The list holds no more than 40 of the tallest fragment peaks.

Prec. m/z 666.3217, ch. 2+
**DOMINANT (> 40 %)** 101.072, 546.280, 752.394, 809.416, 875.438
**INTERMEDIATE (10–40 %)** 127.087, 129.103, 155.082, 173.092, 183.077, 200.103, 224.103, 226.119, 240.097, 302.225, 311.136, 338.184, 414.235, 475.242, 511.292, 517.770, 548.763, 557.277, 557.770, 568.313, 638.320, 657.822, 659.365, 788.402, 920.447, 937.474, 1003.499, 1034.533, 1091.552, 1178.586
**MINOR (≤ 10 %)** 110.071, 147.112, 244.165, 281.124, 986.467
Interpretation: EAQQSEIAHRY - 99%
PTMs: none; Elemental formula: C56H86N18O20; Error: +1.7 ppm; Intensity explained: 42%; Backbone bonds with an ion: 7 of 10; Measured neutral mass: 1330.629 Da; Order not shown by the fragments: E1-Q3, R10-Y11
Peaks accounted for: 338.184 y2 | 475.242 y3 | 546.280 y4 | 659.365 y5 | 788.402 y6 | 875.438 y7 | 1003.499 y8 | 986.467 y8-NH3 | 557.277 y9-H2O++ | 557.770 y9-NH3++ | 183.077 b2-H2O | 311.136 b3-H2O | 173.092 a2 | 101.072 Q immonium | 110.071 H immonium

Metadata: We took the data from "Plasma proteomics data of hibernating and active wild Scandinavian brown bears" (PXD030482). Material from Ursus arctos arctos was analysed. Sample conditions: material: blood plasma (EDTA); extract: 50K MWCO filter permeate. The proteins had been digested by trypsin. Precursors were fragmented using HCD; instrument: Q Exactive HF.